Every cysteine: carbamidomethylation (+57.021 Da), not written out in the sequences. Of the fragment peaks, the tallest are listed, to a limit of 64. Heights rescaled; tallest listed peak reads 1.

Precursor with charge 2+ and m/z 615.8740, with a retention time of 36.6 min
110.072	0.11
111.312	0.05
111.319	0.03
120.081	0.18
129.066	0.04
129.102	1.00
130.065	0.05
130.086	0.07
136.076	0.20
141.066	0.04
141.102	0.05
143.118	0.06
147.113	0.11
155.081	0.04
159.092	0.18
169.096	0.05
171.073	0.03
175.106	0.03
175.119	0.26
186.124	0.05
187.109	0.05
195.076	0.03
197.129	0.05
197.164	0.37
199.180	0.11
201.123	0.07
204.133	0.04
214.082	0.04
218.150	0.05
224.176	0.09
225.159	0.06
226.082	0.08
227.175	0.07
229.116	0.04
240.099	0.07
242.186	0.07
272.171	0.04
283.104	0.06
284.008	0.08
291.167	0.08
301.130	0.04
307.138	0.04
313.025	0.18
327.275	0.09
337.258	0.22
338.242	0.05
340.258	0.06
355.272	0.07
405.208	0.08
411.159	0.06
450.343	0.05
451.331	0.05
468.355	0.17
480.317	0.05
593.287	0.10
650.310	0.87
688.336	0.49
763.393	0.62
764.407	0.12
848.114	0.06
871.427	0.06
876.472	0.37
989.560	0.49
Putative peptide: KLLLLGTSNSGK
How sure: very strong, 99%
Mods: none
Formula: C54H99N15O17
Explained intensity: 59%
Bond coverage: 9 of 11
Source protein: Guanine nucleotide-binding protein G(z) subunit alpha (GNAZ, P19086)
Species: Homo sapiens
Stretches of unproven order: K1-L2, T7-S8
Interpreted peaks:
y1-H2O: 129.102
y1-NH3: 130.086
y1: 147.113
y2-H2O: 186.124
y2-NH3: 187.109
int LL-CO: 199.180
y2: 204.133
b2-H2O: 224.176
b2-NH3: 225.159
int LL: 227.175
b2: 242.186
y3: 291.167
a3: 327.275
b3-H2O: 337.258
b3-NH3: 338.242
int LLL: 340.258
b3: 355.272
y4: 405.208
b4-H2O: 450.343
b4-NH3: 451.331
b4: 468.355
y6: 593.287
y7: 650.310
y8: 763.393
y9: 876.472
y10: 989.560

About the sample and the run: The sample was sourced from Homo sapiens. Precursor fragmentation: HCD.